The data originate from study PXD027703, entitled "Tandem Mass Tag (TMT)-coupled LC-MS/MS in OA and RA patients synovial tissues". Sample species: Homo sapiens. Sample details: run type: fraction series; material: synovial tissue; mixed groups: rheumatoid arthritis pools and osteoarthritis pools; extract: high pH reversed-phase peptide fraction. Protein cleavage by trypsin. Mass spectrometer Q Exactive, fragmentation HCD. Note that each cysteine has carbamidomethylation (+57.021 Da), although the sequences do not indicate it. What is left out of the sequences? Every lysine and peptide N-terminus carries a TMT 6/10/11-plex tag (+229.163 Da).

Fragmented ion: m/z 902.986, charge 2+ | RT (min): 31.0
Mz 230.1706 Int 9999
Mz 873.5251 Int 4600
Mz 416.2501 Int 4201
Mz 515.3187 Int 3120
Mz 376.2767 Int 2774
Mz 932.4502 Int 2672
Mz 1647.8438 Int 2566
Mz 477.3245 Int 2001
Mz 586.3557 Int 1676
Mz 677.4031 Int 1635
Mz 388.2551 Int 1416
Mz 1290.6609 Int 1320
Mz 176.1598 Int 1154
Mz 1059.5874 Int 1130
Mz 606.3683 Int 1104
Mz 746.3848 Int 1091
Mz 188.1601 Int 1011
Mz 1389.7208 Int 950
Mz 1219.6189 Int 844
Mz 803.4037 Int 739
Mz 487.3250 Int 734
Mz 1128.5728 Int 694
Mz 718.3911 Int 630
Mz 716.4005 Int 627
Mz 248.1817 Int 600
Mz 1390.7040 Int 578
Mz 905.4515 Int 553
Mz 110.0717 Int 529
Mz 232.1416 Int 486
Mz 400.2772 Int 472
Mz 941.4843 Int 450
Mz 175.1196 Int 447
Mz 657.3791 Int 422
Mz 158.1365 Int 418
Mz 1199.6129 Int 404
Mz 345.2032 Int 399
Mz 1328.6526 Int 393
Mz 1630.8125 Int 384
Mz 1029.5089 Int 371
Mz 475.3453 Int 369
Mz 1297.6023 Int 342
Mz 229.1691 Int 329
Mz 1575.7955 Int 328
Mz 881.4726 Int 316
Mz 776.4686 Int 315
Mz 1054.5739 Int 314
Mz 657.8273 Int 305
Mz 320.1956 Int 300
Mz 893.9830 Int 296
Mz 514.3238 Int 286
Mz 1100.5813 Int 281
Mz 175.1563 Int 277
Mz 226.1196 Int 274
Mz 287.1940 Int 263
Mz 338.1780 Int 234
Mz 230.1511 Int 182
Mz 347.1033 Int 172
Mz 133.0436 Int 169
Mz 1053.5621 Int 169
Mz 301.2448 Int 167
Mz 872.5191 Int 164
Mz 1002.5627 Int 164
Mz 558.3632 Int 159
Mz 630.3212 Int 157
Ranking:
- WVACGEPVAETK 0.99
Molecular formula: C75[13C]8H131N17[15N]2O23S; Backbone bonds with an ion: 11 of 11; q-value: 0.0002; Protein match: Titin (TTN, Q8WZ42); Precursor neutral mass: 1803.957 Da; Residues the ladder does not order: none
Interpreted peaks:
376.2767,y1
477.3245,y2
606.3683,y3
677.4031,y4
776.4686,y5
873.5251,y6
1002.5627,y7
1059.5874,y8
1219.6189,y9
1290.6609,y10
1389.7208,y11
416.2501,b1
515.3187,b2
586.3557,b3
746.3848,b4
803.4037,b5
932.4502,b6
1029.5089,b7
1128.5728,b8
1199.6129,b9
1328.6526,b10
388.2551,a1
487.3250,a2
558.3632,a3
718.3911,a4
1100.5813,a8
893.9830,parent-H2O^2
347.1033,internal-CGE
133.0436,C(cam) immonium
230.1706,whole tag